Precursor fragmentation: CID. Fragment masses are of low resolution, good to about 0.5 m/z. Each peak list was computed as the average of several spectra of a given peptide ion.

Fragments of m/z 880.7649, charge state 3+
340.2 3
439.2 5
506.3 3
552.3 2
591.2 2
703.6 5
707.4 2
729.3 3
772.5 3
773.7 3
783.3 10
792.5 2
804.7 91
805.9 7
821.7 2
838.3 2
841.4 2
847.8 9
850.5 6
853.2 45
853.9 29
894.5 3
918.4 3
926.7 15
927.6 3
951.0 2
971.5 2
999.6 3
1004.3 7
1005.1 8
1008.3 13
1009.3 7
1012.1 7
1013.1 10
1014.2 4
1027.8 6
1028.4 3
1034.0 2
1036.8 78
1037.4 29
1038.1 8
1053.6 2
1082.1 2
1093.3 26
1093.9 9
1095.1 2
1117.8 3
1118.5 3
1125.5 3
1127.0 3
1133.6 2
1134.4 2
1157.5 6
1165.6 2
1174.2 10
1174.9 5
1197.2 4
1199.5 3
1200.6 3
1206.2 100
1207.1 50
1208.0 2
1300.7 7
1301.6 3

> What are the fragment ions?
y6 (703.6) | y7 (850.5) | y10 (1300.7) | y11 2+ (707.4) | y14 2+ (853.2) | y15 2+ (926.7) | y16 2+ (1008.3) | y17 2+ (1036.8) | y18 2+ (1093.3) | y20 2+ (1206.2) | b19 2+ (1127.0) | b4-NH3 (439.2) | b5-NH3 (552.3) | y13 2+ or y20 3+ (804.7) | y10 isotope (1301.6)

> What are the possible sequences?
QTPEIGYM[Oxidation]PGHLTWYFGEELKK
Probability: 0.99

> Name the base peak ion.
m/z 1206.2 is due to y20 2+, that is, the last 20 residues (PEIGYMPGHLTWYFGEELKK), charge 2+.

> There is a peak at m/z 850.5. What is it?
At m/z 850.5 the ion is y7, which denotes the last 7 residues (FGEELKK), charge 1+.